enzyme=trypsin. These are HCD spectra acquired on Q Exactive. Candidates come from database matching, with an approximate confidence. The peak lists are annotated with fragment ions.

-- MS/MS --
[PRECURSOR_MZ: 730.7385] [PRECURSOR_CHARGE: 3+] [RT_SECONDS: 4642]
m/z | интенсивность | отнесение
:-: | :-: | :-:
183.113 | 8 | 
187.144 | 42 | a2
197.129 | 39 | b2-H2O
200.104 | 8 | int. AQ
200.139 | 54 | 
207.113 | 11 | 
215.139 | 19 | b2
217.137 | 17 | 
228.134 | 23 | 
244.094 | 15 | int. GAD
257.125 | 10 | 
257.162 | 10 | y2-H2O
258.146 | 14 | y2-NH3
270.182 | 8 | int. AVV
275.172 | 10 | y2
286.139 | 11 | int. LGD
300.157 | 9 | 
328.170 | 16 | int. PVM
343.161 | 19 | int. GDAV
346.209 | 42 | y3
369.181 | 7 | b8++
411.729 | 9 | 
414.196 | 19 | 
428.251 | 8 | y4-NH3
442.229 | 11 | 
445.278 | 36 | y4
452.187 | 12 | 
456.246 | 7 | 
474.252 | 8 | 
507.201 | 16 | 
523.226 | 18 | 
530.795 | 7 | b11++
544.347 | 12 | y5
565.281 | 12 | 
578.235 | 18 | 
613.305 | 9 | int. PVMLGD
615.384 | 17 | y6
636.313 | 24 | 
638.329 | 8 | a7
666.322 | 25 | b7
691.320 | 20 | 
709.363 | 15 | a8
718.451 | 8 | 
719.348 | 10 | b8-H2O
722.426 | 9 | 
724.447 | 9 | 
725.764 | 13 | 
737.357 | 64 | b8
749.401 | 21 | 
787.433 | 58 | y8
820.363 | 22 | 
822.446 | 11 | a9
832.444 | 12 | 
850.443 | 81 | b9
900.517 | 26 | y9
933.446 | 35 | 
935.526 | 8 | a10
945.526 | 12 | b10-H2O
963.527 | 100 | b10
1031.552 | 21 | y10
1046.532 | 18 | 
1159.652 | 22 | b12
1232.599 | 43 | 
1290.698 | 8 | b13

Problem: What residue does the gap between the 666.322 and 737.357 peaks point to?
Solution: That is a gap of 71.035, so it matches alanine (A) (residue mass 71.037).

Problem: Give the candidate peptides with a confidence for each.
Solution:
1. TLAGADHAIIPVMLGDAVVAQK (99%)

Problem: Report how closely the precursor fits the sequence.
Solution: We calculate m/z 730.7366, so the error is +2.7 ppm.

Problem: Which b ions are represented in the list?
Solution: b2, b7, b8, b9, b10, b11, b12 and b13.

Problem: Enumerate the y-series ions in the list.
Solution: y2, y3, y4, y5, y6, y8, y9 and y10.